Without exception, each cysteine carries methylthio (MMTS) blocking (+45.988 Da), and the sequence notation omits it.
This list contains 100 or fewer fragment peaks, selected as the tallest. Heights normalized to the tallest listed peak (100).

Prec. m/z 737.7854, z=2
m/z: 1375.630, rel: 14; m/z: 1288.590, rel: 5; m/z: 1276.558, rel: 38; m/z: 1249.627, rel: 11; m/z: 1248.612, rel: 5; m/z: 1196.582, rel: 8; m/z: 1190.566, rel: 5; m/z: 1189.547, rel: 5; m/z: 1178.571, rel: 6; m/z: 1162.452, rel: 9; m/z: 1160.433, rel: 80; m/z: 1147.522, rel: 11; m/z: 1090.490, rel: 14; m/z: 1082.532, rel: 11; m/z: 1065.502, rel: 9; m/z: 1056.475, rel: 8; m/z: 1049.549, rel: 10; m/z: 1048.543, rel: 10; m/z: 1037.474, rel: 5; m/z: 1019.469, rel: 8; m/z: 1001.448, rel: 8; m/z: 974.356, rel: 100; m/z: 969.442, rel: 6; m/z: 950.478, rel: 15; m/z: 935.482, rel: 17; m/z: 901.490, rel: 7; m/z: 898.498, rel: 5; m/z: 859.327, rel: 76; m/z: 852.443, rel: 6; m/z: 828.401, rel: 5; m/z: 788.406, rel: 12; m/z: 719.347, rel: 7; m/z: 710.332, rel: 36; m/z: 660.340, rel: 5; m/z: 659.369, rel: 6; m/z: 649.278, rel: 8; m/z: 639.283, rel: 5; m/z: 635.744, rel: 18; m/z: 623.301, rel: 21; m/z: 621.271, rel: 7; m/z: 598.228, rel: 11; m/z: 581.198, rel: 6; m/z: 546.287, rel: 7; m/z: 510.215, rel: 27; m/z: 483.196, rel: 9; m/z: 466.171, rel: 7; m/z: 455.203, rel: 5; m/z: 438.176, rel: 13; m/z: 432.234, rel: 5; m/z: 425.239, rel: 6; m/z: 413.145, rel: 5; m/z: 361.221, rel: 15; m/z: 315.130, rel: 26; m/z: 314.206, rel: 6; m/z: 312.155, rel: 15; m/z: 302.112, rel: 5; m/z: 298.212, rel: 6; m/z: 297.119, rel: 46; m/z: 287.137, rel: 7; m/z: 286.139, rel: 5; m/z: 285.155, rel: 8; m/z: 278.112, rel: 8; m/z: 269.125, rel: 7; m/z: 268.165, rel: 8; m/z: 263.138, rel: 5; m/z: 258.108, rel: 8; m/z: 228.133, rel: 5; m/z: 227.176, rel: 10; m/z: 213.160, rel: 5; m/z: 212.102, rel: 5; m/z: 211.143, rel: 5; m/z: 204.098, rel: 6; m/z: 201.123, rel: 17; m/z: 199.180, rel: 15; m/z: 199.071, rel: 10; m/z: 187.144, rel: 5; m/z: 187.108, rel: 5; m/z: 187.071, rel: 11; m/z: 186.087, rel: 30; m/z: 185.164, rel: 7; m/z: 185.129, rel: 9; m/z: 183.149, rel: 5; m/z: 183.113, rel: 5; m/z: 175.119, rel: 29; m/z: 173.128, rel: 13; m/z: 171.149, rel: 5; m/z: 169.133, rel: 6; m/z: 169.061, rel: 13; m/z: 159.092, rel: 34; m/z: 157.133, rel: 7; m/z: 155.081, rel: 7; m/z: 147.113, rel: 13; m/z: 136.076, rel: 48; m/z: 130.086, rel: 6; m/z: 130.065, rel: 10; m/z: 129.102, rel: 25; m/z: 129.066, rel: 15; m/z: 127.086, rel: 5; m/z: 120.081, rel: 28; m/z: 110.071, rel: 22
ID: EGQWDCSLCSVR
Conf.: firm, 99%
Runners-up: nothing close
Precursor mass error: +3.6 ppm | Bonds covered: 9 of 11 | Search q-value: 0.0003 | From protein: E3 SUMO-protein ligase RanBP2 (Ranbp2, A0A8I5YC36) | Residues: 1534-1545 | Neutral mass: 1473.556 Da | Order taken from the database: E1-G2, S10-V11
Ions assigned: 974.356 y8; 1160.433 y9; 859.327 y7; 297.119 b3-18; 710.332 y6; 159.092 W immonium; 186.087 internal GQ; 175.119 y1; 510.215 y4; 315.130 b3; 623.301 y5; 635.744 y10-18^2; 201.123 internal SL; 361.221 y3; 169.061 b2-18; 173.128 internal SL-28; 187.071 b2; 598.228 b5-18; 483.196 b4-18; 287.137 a3; 183.113 internal SL-18; 187.108 internal SV; 302.112 internal WD

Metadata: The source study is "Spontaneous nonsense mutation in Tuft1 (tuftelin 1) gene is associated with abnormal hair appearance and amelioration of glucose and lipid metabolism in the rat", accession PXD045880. The analysed material came from Rattus norvegicus. Conditions of this sample: strain: BXH6 recombinant inbred; material: liver; genotype: Tuft1 nonsense mutant. The proteins had been digested by trypsin. Instrument: Orbitrap Exploris 480; fragmentation: HCD.